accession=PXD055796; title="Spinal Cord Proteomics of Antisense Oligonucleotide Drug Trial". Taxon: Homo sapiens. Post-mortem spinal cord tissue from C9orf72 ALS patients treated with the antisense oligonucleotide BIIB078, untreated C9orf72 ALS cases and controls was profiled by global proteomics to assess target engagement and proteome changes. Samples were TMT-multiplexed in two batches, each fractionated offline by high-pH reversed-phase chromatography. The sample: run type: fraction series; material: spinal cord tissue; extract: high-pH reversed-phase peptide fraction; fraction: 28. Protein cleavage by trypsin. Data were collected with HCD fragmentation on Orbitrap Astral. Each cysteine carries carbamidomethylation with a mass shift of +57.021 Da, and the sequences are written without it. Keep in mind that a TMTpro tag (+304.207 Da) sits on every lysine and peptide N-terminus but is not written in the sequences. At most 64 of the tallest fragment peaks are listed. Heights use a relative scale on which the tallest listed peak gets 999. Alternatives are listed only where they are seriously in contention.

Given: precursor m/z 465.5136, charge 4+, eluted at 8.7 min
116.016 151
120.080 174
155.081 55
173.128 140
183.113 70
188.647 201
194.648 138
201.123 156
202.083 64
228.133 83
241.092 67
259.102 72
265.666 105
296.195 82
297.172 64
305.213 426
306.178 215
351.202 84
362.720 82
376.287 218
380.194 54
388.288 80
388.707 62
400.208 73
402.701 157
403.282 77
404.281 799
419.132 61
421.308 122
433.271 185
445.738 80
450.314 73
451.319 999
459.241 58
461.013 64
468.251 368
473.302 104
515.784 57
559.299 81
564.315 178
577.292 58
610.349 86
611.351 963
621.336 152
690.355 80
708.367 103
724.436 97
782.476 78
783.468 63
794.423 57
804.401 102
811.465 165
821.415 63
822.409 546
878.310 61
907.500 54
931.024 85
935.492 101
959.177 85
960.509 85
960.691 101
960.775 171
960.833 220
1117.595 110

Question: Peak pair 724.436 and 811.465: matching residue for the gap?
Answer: The spacing comes out at 87.029. That corresponds to serine (S), residue mass 87.032.

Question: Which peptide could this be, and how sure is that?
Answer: {"VCGSNLLSICK": "firm"}

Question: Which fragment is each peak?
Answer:
451.32: y1
611.35: y2
306.18: y2^2+
724.44: y3
362.72: y3^2+
811.47: y4
404.28: b1
564.32: b2
621.34: b3
708.37: b4
822.41: b5
935.49: b6
690.36: b4-18
804.40: b5-18
1117.60: b8-18
376.29: a1
907.50: a6
461.01: prec-18^4+
173.13: LS-28 internal
183.11: LS-18 internal
201.12: LS internal
202.08: SN internal
228.13: NL internal
241.09: GSN-18 internal
259.10: GSN internal
419.13: CGSN internal
305.21: cleaved tag

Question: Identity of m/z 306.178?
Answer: The ion at m/z 306.178 is y2^2+, corresponding to the last 2 residues (CK), charge 2+.

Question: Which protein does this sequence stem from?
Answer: Myelin proteolipid protein (PLP1, P60201), residues 219 to 229.

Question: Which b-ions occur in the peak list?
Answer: b1, b2, b3, b4, b5 and b6.

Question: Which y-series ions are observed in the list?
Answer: y1, y2, y3 and y4.